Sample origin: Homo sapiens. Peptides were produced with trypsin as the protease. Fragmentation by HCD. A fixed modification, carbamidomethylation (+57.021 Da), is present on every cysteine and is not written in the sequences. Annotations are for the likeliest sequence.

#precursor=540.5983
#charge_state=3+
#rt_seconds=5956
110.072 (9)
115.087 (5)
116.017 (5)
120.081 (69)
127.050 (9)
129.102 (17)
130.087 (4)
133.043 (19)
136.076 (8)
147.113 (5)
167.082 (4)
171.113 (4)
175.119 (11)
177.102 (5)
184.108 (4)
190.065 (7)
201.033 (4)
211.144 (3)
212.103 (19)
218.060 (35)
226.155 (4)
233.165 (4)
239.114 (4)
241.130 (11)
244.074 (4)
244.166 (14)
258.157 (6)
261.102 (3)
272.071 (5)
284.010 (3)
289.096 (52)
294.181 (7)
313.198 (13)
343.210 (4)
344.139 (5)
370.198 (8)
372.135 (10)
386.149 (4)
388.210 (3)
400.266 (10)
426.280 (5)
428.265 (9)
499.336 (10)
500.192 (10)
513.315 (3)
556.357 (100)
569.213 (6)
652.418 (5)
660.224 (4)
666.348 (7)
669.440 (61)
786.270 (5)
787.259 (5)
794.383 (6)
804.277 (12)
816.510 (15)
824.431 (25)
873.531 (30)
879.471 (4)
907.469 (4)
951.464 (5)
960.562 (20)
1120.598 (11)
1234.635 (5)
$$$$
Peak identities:
120.081,immonium F
129.102,y1-H2O
130.087,y1-NH3
133.043,a1
147.113,y1
171.113,int(LG)
184.108,int(PN-CO)
190.065,a2
212.103,int(PN)
218.060,b2
226.155,y2-H2O
244.166,y2
261.102,a3
289.096,b3
313.198,int(GVR)
372.135,int(PNC)
386.149,b4
400.266,y3
426.280,int(LGVR)
499.336,y4
500.192,b5
556.357,y5
652.418,y6-NH3
660.224,b6
666.348,y12^2+
669.440,y6
786.270,b8-H2O
804.277,b8
816.510,y7
873.531,y8
960.562,y9
1120.598,y10
1234.635,y11
Plausible peptides:
  CGAPNCSGFLGVRPK	99%
PTMs: only the fixed ones
Chemical formula: C68H110N22O20S2
Calculated monoisotopic mass: 1618.7708 Da
Mass error: +1.4 ppm
Matched intensity: 75%
Bonds covered: 13 of 14
Protein's organism: Homo sapiens
Precursor neutral mass: 1618.773 Da
Order not shown by the fragments: C1-G2